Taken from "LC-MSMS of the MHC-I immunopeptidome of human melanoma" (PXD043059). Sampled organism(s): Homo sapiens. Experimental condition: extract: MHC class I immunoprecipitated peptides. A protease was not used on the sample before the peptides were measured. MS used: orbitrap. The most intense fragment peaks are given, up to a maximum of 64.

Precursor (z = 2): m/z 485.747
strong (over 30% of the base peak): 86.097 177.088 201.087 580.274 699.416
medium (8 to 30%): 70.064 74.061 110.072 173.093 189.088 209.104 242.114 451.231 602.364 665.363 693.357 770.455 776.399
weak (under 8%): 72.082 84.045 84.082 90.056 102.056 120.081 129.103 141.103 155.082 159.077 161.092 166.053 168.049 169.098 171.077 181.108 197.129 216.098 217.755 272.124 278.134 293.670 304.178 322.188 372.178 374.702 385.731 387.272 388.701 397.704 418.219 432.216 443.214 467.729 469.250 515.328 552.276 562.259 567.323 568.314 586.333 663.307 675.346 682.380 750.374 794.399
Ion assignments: 90.06 y1 +A | 177.09 y2 +S | 278.13 y3 +T | 209.10 b2 +HA | 322.19 b3 +L | 451.23 b4 +E | 580.27 b5 +E | 693.36 b6 +L | 794.40 b7 +T | 397.70 b7++ | 159.08 y2-H2O | 304.18 b3-H2O | 562.26 b5-H2O | 675.35 b6-H2O | 776.40 b7-H2O | 388.70 b7-H2O++ | 432.22 b8-H2O++ | 181.11 a2 | 552.28 a5 | 665.36 a6 | 161.09 int. TS-CO | 171.08 int. TS-H2O | 189.09 int. TS | 372.18 int. LEE | 443.21 int. ALEE | 74.06 immonium T | 84.05 immonium E-H2O | 86.10 immonium L/I | 102.06 immonium E | 110.07 immonium H
Match: HALEELTSA 0.99
Modifications: none; Calculated monoisotopic mass: 969.4767 Da; Share of listed intensity explained: 55%; Bond coverage: 7 of 8; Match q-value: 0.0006; Order not fixed by the main ion series: H1-A2
Probably co-isolated: AEAPSQVRL, charge 2, m/z 485.77; its peaks: 201.09 b2 | 272.12 b3 | 387.27 y3 | 515.33 y4 | 602.36 y5 | 699.42 y6 | 770.46 y7